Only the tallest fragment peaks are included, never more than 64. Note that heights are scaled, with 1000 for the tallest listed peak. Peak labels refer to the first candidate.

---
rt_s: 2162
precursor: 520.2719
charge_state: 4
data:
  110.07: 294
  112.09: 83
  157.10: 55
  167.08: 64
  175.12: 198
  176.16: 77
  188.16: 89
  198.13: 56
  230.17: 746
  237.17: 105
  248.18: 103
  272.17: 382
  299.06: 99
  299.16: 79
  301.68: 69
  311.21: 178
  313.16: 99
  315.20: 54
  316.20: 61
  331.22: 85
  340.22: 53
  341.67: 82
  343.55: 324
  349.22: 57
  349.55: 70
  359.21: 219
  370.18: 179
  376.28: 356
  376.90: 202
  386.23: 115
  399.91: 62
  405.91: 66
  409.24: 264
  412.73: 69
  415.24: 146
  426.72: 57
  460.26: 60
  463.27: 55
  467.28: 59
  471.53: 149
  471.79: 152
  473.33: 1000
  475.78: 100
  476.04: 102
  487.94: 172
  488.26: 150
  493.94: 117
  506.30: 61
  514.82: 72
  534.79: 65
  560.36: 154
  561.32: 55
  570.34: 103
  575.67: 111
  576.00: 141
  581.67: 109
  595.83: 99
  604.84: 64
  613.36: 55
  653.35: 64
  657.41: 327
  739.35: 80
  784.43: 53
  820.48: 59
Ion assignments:
* 376.28 = y1+ +K[TMT6plex]
* 473.33 = y2+ +P
* 237.17 = y2++
* 560.36 = y3+ +S
* 657.41 = y4+ +P
* 359.21 = b1+ +[TMT6plex]-E
* 301.68 = b3++ +SR
* 272.17 = y3-NH3++
* 471.79 = b4-NH3++
* 514.82 = b5-H3PO4++
* 331.22 = a1+
* 112.09 = immonium R-NH3
* 230.17 = cleaved tag
Top hit: [TMT6plex]-ESRK[TMT6plex]S[Phospho]QS[Phospho]PSPK[TMT6plex]
Chance of being right: 0.70
Competing matches: [TMT6plex]-ES[Phospho]RK[TMT6plex]SQS[Phospho]PSPK[TMT6plex] (0.25)
These differ only in where the modification sits.
Protein match: Protein SCAF11 (SCAF11, Q99590)
Species: Homo sapiens
Precursor neutral mass: 2077.058 Da

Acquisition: This sample is of Homo sapiens origin. Experimental condition: strain: KKU-100; material: biliary tract cancer cells; extract: IMAC phosphopeptide enrichment. The peptides come from proteins digested with trypsin. Spectra were acquired on Q Exactive.